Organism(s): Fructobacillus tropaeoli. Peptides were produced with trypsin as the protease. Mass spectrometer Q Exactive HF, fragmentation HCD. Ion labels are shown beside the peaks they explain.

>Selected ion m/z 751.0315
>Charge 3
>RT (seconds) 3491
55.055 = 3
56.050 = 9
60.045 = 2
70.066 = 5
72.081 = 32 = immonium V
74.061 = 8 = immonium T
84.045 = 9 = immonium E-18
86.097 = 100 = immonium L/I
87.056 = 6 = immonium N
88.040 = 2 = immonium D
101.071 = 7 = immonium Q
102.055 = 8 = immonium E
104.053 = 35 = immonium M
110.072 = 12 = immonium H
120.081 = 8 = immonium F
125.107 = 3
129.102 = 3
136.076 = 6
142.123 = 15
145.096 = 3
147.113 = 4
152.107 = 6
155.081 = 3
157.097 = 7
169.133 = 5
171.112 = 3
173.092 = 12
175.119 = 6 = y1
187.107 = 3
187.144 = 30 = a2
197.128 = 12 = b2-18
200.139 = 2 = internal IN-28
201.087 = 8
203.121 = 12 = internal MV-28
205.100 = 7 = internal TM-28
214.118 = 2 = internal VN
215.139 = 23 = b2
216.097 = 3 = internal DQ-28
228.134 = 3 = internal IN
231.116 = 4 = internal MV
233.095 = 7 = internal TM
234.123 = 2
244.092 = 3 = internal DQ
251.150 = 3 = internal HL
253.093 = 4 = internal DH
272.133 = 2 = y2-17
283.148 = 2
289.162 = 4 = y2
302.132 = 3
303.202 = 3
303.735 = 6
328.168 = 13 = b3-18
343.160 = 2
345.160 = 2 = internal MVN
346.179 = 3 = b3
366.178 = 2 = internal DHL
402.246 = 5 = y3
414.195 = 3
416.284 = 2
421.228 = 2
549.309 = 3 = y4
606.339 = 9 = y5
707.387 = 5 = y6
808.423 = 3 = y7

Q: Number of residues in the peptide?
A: Residue count: 19.

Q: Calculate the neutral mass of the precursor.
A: The value is 2250.073 Da, the product of (m/z − 1.00728) and 3.

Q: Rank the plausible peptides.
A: LTMVNFDHLDQETTGFINR
Match confidence: almost certain, 99%

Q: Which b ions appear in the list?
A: b2 and b3.

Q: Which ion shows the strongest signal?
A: The identity of the m/z 86.097 peak is immonium L/I: the immonium ion of leucine or isoleucine.

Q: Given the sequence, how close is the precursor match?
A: Compared with the calculated m/z (751.0319), the error amounts to -0.6 ppm.